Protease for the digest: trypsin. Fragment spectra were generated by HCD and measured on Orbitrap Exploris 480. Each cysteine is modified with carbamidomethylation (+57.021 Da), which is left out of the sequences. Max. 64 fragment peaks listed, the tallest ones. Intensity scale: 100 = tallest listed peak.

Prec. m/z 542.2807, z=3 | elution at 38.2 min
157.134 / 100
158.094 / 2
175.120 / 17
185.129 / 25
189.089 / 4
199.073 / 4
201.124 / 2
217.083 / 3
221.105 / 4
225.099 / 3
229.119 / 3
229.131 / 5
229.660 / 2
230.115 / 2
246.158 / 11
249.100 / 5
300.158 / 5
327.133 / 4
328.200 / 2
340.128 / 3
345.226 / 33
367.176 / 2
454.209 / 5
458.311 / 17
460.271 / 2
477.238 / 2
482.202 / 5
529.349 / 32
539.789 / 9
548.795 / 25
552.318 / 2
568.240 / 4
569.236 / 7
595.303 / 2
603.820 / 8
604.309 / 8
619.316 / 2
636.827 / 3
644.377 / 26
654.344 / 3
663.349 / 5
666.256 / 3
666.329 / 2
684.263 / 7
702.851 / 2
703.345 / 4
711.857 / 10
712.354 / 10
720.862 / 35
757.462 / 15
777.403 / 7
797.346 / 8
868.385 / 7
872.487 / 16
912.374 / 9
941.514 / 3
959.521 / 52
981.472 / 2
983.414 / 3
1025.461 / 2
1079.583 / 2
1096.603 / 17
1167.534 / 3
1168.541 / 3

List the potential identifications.
* ALDTQHSDLDAIVAR: confident

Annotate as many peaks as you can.
157.13 -> a2; 959.52 -> y9; 720.86 -> y13++; 345.23 -> y3; 529.35 -> y5; 644.38 -> y6; 185.13 -> b2; 548.80 -> y10++; 175.12 -> y1; 458.31 -> y4; 872.49 -> y8; 757.46 -> y7; 246.16 -> y2; 712.35 -> y13-NH3++; 711.86 -> y13-H2O++; 539.79 -> y10-H2O++; 604.31 -> y11-NH3++; 603.82 -> y11-H2O++; 777.40 -> y14++; 868.39 -> b8; 482.20 -> int(DTQH); 454.21 -> int(TQHS); 300.16 -> b3; 663.35 -> y12++; 229.13 -> y2-NH3; 199.07 -> int(DT-H2O); 189.09 -> int(DT-CO); 340.13 -> int(HSD); 1168.54 -> b11 isotope; 1167.53 -> b11; 941.51 -> y9-H2O; 654.34 -> y12-H2O++; 225.10 -> int(HS); 229.12 -> int(LD); 217.08 -> int(DT); 229.66 -> y4++; 158.09 -> y1-NH3; 981.47 -> b9; 328.20 -> y3-NH3; 230.12 -> int(TQ); 666.33 -> b6; 201.12 -> int(LD-CO); 367.18 -> int(TQH)

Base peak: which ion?
m/z 157.134 is a2: the first 2 residues (AL), charge 1+, minus CO.

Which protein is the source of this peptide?
CXXC-type zinc finger protein 1 (LOC113498880, A0A7E5W2I5), residues 286 to 300.

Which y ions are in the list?
y1, y2, y3, y4, y5, y6, y7, y8, y9, y10, y12, y13 and y14.